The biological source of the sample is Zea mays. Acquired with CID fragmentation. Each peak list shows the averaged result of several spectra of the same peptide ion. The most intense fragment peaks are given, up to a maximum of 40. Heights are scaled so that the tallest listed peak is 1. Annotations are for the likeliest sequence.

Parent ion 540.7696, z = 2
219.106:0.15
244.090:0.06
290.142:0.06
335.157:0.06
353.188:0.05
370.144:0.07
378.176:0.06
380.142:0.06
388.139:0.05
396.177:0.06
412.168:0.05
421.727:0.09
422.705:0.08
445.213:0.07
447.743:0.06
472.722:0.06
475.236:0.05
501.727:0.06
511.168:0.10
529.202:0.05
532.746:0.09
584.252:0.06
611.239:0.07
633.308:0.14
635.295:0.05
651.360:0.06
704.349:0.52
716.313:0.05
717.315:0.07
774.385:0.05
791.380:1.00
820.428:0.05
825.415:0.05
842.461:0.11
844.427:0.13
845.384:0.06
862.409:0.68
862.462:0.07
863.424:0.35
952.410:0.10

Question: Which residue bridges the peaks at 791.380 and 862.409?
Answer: A difference of 71.029 is observed; it matches alanine (A), residue mass 71.037.

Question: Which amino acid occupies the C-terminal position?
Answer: Residue: lysine (K).

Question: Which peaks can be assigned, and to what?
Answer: 475.236 -> y4; 633.308 -> y6 +SA; 704.349 -> y7 +A; 791.380 -> y8 +S; 396.177 -> y8 2+; 862.409 -> y9 +A; 219.106 -> b2 +AF; 290.142 -> b3 +A; 774.385 -> y8-NH3; 844.427 -> y9-H2O; 845.384 -> y9-NH3; 422.705 -> y9-H2O 2+; 388.139 -> SADN internal; 863.424 -> y9 iso1

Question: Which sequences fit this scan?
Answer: {"AFASASADNVK": "confident"}

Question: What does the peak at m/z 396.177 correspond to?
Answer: m/z 396.177: y8 2+, the last 8 residues (SASADNVK), charge 2+.

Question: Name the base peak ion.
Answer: The peak at m/z 791.380 is assigned to y8, which represents the last 8 residues (SASADNVK), charge 1+.

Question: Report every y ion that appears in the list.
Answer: y4, y6, y7, y8 and y9.